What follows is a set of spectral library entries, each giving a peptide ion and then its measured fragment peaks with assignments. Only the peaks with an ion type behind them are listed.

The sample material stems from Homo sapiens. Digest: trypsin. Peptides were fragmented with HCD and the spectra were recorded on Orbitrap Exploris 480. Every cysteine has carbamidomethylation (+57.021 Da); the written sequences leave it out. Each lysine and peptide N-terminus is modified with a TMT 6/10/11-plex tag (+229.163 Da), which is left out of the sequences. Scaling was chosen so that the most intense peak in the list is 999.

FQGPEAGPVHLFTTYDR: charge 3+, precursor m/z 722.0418
110.071	999	imm(H)
112.087	32	imm(R-NH3)
120.081	146	imm(F)
136.076	52	imm(Y)
155.081	47	internal GP
158.092	40	y1-NH3
175.119	321	y1
223.155	120	internal HL-CO
227.102	45	internal PE
230.170	234	cleaved tag
251.150	110	internal HL
273.119	47	y2-NH3
284.126	27	internal GPE
334.187	27	internal PVH
377.236	90	b1
436.184	40	y3-NH3
453.210	27	y3
477.305	37	a2
505.296	172	b2
526.761	83	y8++
554.253	51	y4
562.319	309	b3
624.825	26	y10++
625.330	103	b10++
653.333	27	y11++
655.304	149	y5
760.421	102	a5
784.366	35	y6-H2O
788.413	341	b5
802.372	585	y6
831.458	66	a6
856.453	34	b14++
859.449	211	b6
888.479	27	a7
915.457	522	y7
916.470	768	b7
1013.523	52	b8
1052.513	278	y8
1084.597	219	a9
1112.592	341	b9
1151.587	72	y9
1248.636	52	y10
1305.658	58	y11
1376.704	32	y12
Certainty: very high